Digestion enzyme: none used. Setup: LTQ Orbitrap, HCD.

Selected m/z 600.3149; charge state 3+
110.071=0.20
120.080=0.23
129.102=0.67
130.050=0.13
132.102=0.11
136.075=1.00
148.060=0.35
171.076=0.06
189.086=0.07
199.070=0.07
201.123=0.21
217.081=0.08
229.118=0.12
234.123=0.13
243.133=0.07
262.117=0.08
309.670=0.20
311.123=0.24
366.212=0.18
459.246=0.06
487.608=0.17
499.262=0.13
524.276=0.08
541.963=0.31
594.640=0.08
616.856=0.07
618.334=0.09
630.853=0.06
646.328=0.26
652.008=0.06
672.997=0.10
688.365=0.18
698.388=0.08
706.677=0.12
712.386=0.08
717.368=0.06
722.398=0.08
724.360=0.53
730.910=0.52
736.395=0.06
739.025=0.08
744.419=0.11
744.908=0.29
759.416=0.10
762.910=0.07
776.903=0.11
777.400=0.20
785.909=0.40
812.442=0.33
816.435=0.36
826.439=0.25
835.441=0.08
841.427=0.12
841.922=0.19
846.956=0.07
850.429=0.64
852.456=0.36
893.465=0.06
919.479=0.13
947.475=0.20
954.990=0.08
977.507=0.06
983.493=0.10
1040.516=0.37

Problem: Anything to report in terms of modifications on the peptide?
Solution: None.

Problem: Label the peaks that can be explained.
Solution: 148.060 is y1 +E; 311.123 is y2 +Y; 724.360 is y6; 852.456 is y7 +K; 983.493 is y8 +M; 1040.516 is y9 +G; 785.909 is y13(2+); 524.276 is y13(3+); 850.429 is y14(2+) +E; 229.118 is b2 +VE; 499.262 is b4 +NR; 646.328 is b5 +F; 759.416 is b6 +I; 816.435 is b7 +G; 947.475 is b8 +M; 688.365 is b12(2+); 744.908 is b13(2+) +I; 826.439 is b14(2+) +Y; 130.050 is y1-18; 776.903 is y13-18(2+); 777.400 is y13-17(2+); 841.427 is y14-18(2+); 841.922 is y14-17(2+); 736.395 is b13-17(2+); 201.123 is a2; 618.334 is a5; 919.479 is a8; 594.640 is precursor-17(3+); 120.080 is immonium F; 136.075 is immonium Y

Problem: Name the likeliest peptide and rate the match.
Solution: VENRFIGMKSRGIYE, confident